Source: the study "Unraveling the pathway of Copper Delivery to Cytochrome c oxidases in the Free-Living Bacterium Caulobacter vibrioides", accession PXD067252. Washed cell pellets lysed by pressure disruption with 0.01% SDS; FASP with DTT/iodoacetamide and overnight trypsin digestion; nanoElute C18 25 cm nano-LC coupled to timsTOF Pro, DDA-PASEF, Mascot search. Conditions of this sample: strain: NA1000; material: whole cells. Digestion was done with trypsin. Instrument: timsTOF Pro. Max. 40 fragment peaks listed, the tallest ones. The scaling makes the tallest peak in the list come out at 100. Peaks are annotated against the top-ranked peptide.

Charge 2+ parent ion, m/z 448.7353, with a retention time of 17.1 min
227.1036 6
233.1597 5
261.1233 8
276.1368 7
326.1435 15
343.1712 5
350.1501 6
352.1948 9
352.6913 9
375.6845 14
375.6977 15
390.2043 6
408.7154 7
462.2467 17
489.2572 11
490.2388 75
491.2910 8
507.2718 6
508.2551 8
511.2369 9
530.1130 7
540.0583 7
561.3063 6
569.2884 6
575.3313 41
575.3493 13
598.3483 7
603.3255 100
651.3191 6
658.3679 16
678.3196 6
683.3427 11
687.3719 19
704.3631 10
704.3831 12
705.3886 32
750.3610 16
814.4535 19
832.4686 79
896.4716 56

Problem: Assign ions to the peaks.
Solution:
y2-H2O 276.1368
b3-NH3 326.1435
b3 343.1712
b6++ 375.6845
y3-NH3 390.2043
a4 462.2467
b4 490.2388
a5 575.3313
b5 603.3255
y5 683.3427
b6 750.3610
p 896.4716

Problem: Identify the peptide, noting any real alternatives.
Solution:
1. GREFLM(ox)K, probability 99%

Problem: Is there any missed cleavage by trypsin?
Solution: 1; cleavage was missed after R2.